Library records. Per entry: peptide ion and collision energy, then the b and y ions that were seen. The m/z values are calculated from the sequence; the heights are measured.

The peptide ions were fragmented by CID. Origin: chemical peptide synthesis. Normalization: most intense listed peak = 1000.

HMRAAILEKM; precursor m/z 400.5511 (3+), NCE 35
135.06 <1> = b2++
150.06 <314> = y1
204.10 <1> = y3++
213.11 <36> = b3++
269.11 <74> = b2
278.15 <104> = y2
284.14 <100> = b5++
317.19 <73> = y5++
340.69 <251> = b6++
352.70 <93> = y6++
397.23 <4> = b7++
407.20 <13> = y3
425.21 <26> = b3
461.75 <1000> = b8++
466.27 <71> = y8++
496.24 <4> = b4
520.28 <74> = y4
525.80 <853> = b9++
531.79 <341> = y9++
567.28 <66> = b5
633.36 <80> = y5
680.37 <167> = b6
704.40 <20> = y6
775.44 <4> = y7
793.45 <138> = b7
922.49 <227> = b8
931.54 <1> = y8

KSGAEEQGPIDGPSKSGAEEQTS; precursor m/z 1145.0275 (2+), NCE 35
464.20 <3> = y4
473.24 <12> = b5
560.76 <2> = y11++
593.24 <6> = y5
602.28 <48> = b6
664.28 <4> = y6
677.32 <3> = b14++
703.33 <14> = y14++
721.30 <7> = y7
730.34 <49> = b7
741.37 <1> = b15++
787.36 <33> = b8
808.33 <32> = y8
844.39 <3> = y17++
848.91 <17> = b18++
884.41 <12> = b9
908.91 <1> = y18++
913.43 <36> = b19++
936.43 <22> = y9
973.43 <9> = y19++
977.95 <74> = b20++
997.49 <104> = b10
1008.95 <9> = y20++
1023.46 <16> = y10
1037.46 <17> = y21++
1041.98 <87> = b21++
1080.98 <45> = y22++
1092.51 <173> = b22++
1112.52 <1000> = b11
1120.51 <49> = y11
1169.54 <27> = b12
1177.53 <781> = y12
1266.60 <9> = b13
1292.56 <78> = y13
1353.63 <33> = b14
1405.64 <5> = y14
1481.72 <69> = b15
1502.70 <46> = y15
1559.72 <108> = y16
1568.76 <32> = b16
1625.78 <4> = b17
1687.78 <10> = y17
1696.81 <14> = b18
1816.82 <38> = y18
1825.86 <22> = b19
1945.86 <20> = y19
1954.90 <3> = b20

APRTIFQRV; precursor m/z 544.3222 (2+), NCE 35
169.10 <42> = b2
270.17 <4> = b5++
274.19 <31> = y2
275.16 <5> = y4++
325.20 <117> = b3
382.23 <30> = y6++
402.25 <122> = y3
407.73 <28> = b7++
426.25 <115> = b4
460.28 <367> = y7++
485.78 <1000> = b8++
508.80 <165> = y8++
539.33 <36> = b5
549.31 <100> = y4
662.40 <142> = y5
686.40 <288> = b6
763.45 <523> = y6
814.46 <323> = b7
919.55 <8> = y7
970.56 <26> = b8
1016.60 <1> = y8

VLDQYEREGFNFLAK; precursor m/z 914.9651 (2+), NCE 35
328.19 <28> = b3
331.23 <89> = y3
452.73 <5> = b7++
456.25 <28> = b4
463.24 <8> = y8++
478.30 <129> = y4
517.25 <6> = b8++
541.29 <27> = y9++
545.76 <25> = b9++
592.35 <96> = y5
619.30 <122> = b10++
619.31 <122> = b5
676.32 <346> = b11++
687.35 <54> = y11++
739.41 <91> = y6
748.35 <81> = b6
749.85 <843> = b12++
751.38 <1000> = y12++
796.44 <240> = y7
806.39 <80> = b13++
808.89 <414> = y13++
841.91 <65> = b14++
865.43 <160> = y14++
904.45 <146> = b7
925.48 <78> = y8
1033.49 <346> = b8
1081.58 <414> = y9
1090.52 <181> = b9
1210.62 <170> = y10
1237.58 <337> = b10
1351.63 <417> = b11
1373.68 <129> = y11
1498.70 <432> = b12
1501.74 <28> = y12
1611.78 <660> = b13
1616.77 <73> = y13
1682.82 <480> = b14
1729.85 <1> = y14

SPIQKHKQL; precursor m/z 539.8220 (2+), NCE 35
185.09 <35> = b2
260.16 <87> = y2
263.16 <61> = y4++
298.18 <63> = b3
327.21 <9> = y5++
388.26 <151> = y3
391.24 <34> = y6++
426.23 <137> = b4
447.78 <272> = y7++
474.27 <1000> = b8++
496.31 <149> = y8++
525.31 <375> = y4
554.33 <164> = b5
653.41 <114> = y5
691.39 <17> = b6
781.47 <122> = y6
819.48 <168> = b7
894.55 <53> = y7
947.54 <5> = b8

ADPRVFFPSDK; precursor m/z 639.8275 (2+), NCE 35
187.07 <1> = b2
262.14 <1> = y2
270.15 <1> = b5++
284.12 <1> = b3
297.15 <1> = y5++
343.68 <1> = b6++
349.17 <1> = y3
417.22 <1> = b7++
440.23 <1> = b4
446.22 <8> = y4
509.26 <1> = b9++
539.29 <3> = b5
546.80 <1000> = y9++
566.77 <2> = b10++
593.29 <2> = y5
604.31 <4> = y10++
686.36 <1> = b6
740.36 <1> = y6
833.43 <6> = b7
839.43 <2> = y7
930.48 <1> = b8
995.53 <1> = y8
1017.52 <1> = b9
1092.58 <1> = y9
1132.54 <5> = b10

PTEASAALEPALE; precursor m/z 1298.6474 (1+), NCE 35
399.19 <75> = b4
429.23 <45> = y4
486.22 <18> = b5
557.26 <35> = b6
558.28 <14> = y5
628.29 <112> = b7
671.36 <8> = y6
741.38 <172> = b8
742.40 <29> = y7
813.44 <18> = y8
870.42 <1000> = b9
900.47 <14> = y9
967.47 <37> = b10
971.50 <9> = y10
1038.51 <159> = b11
1100.55 <3> = y11
1151.59 <520> = b12
1201.59 <1> = y12

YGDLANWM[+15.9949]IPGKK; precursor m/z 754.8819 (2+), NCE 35
221.09 <14> = b2
275.21 <41> = y2
332.23 <45> = y3
336.12 <218> = b3
345.20 <6> = y6++
429.28 <1000> = y4
438.24 <19> = y7++
449.20 <81> = b4
495.27 <57> = y8++
520.24 <95> = b5
530.78 <41> = y9++
542.37 <225> = y5
587.33 <359> = y10++
634.28 <77> = b6
644.84 <101> = y11++
673.35 <134> = y12++
681.83 <82> = b12++
689.40 <296> = y6
820.36 <66> = b7
875.48 <265> = y7
967.40 <86> = b8
989.52 <483> = y8
1060.56 <389> = y9
1080.48 <356> = b9
1173.64 <32> = y10
1177.53 <16> = b10
1234.56 <21> = b11
1288.67 <14> = y11
1345.69 <16> = y12
1362.65 <62> = b12

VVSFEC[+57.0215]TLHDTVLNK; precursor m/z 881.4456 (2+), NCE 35
261.16 <65> = y2
286.18 <16> = b3
374.24 <147> = y3
433.24 <7> = b4
470.27 <3> = y8++
473.31 <63> = y4
520.79 <1> = y9++
537.26 <7> = b9++
562.29 <32> = b5
574.36 <199> = y5
594.77 <2> = b10++
600.81 <48> = y10++
645.30 <25> = b11++
665.33 <74> = y11++
689.38 <206> = y6
694.83 <26> = b12++
722.32 <15> = b6
738.86 <254> = y12++
751.37 <31> = b13++
782.38 <1000> = y13++
808.39 <59> = b14++
823.37 <40> = b7
826.44 <420> = y7
831.91 <134> = y14++
936.45 <26> = b8
939.53 <141> = y8
1040.57 <184> = y9
1073.51 <196> = b9
1188.54 <289> = b10
1200.60 <320> = y10
1289.58 <127> = b11
1329.65 <156> = y11
1388.65 <272> = b12
1476.72 <22> = y12
1501.74 <328> = b13
1563.75 <112> = y13
1615.78 <90> = b14
1662.82 <1> = y14

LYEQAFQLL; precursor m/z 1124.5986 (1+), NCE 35
373.24 <4> = y3
406.20 <11> = b3
520.31 <15> = y4
534.26 <25> = b4
591.35 <12> = y5
605.29 <81> = b5
719.41 <52> = y6
752.36 <198> = b6
848.45 <48> = y7
880.42 <357> = b7
993.50 <1000> = b8
1011.51 <6> = y8

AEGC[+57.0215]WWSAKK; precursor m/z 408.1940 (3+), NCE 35
138.11 <6> = y2++
147.11 <36> = y1
201.09 <93> = b2
217.14 <13> = y4++
258.11 <29> = b3
275.21 <27> = y2
310.18 <6> = y5++
346.24 <11> = y3
418.14 <8> = b4
433.28 <19> = y4
483.24 <22> = y7++
511.75 <1000> = y8++
576.27 <46> = y9++
604.22 <22> = b5
619.36 <15> = y5
790.30 <1> = b6
948.37 <2> = b8

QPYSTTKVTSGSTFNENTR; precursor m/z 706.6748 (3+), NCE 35
226.12 <30> = b2
260.13 <38> = y4++
276.17 <98> = y2
317.15 <67> = y5++
389.18 <59> = b3
390.21 <267> = y3
403.71 <16> = b7++
441.21 <208> = y7++
453.24 <50> = b8++
476.21 <138> = b4
503.76 <151> = b9++
513.24 <107> = y9++
519.25 <386> = y4
556.75 <290> = y10++
577.26 <112> = b5
607.28 <192> = y11++
619.31 <263> = b12++
633.30 <1000> = y5
656.81 <198> = y12++
669.83 <117> = b13++
678.31 <364> = b6
720.86 <73> = y13++
743.36 <86> = b14++
771.38 <285> = y14++
780.36 <894> = y6
800.39 <7> = b15++
806.40 <66> = b7
821.91 <237> = y15++
864.91 <139> = b16++
865.42 <302> = y16++
881.41 <427> = y7
905.47 <158> = b8
968.44 <365> = y8
972.45 <101> = b18++
995.48 <105> = y18++
1025.46 <199> = y9
1093.55 <30> = b10
1112.50 <253> = y10
1150.57 <49> = b11
1213.54 <164> = y11
1237.61 <47> = b12
1312.61 <4> = y12

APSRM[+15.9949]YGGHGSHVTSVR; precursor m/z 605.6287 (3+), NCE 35
175.12 <110> = y1
181.11 <11> = y3++
256.13 <4> = b3
274.19 <25> = y2
280.14 <40> = b5++
281.17 <12> = y5++
349.70 <250> = y6++
361.22 <208> = y3
390.18 <40> = b7++
393.22 <105> = y7++
412.23 <187> = b4
421.73 <554> = y8++
462.27 <931> = y4
487.22 <527> = b9++
490.26 <441> = y9++
515.73 <547> = b10++
518.77 <254> = y10++
547.28 <182> = y11++
559.25 <663> = b11++
559.27 <663> = b5
561.34 <1000> = y5
627.78 <459> = b12++
628.81 <128> = y12++
677.31 <526> = b13++
698.39 <620> = y6
702.33 <130> = y13++
722.33 <116> = b6
727.83 <225> = b14++
771.35 <76> = b15++
779.35 <147> = b7
780.38 <181> = y14++
785.43 <639> = y7
820.88 <598> = b16++
836.37 <191> = b8
842.45 <745> = y8
872.42 <55> = y16++
973.43 <306> = b9
979.51 <51> = y9
1030.45 <20> = b10
1036.53 <88> = y10
1093.55 <8> = y11
1117.48 <74> = b11
1254.54 <7> = b12